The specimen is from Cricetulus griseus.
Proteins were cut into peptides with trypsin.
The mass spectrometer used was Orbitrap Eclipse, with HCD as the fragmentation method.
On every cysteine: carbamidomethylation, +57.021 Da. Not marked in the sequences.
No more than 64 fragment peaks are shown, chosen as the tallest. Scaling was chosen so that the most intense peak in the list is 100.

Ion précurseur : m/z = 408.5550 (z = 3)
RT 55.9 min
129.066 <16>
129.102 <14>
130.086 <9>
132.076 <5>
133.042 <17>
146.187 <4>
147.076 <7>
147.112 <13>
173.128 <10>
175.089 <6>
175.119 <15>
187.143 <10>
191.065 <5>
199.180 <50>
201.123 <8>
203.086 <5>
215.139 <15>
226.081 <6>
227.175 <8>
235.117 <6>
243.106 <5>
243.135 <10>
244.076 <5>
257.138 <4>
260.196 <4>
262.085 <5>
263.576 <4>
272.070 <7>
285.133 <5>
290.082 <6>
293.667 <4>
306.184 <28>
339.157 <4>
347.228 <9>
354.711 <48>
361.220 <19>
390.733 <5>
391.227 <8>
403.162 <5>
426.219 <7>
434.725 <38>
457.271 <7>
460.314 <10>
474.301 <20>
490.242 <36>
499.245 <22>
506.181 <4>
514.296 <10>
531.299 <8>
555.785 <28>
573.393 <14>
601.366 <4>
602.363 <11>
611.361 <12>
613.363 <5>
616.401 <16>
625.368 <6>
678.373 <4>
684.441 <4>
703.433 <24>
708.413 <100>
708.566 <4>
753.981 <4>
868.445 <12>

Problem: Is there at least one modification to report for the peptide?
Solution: The answer is no.

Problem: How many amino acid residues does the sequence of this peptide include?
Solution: Residues: 10.

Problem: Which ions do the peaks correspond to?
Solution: 133.042 is C(cam) immonium; 173.128 is LS-CO internal; 175.119 is y1; 199.180 is a2; 201.123 is LS internal; 215.139 is LE-CO internal; 227.175 is b2; 235.117 is PH internal; 243.135 is LE internal; 262.085 is EC-CO internal; 272.070 is EC-H2O internal; 290.082 is EC internal; 306.184 is y5^2+; 354.711 is y6^2+; 361.220 is y3; 403.162 is LEC internal; 434.725 is y7^2+; 474.301 is y4; 490.242 is y8-H2O^2+; 499.245 is y8^2+; 555.785 is y9^2+; 611.361 is y5; 708.413 is y6; 868.445 is y7

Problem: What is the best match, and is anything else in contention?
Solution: LLECPHLSVR, probability 99%

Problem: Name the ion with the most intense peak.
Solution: The identity of the m/z 708.413 peak is y6: the last 6 residues (PHLSVR), charge 1+.

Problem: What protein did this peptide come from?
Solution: Importin-4 isoform X1 (Ipo4, A0A9J7HGI5), residues 705 to 714; number of other genes with the same peptide: 1.

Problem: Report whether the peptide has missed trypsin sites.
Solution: None were missed.

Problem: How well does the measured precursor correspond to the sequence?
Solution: The m/z calculates to 408.5570, so the error is -4.9 ppm.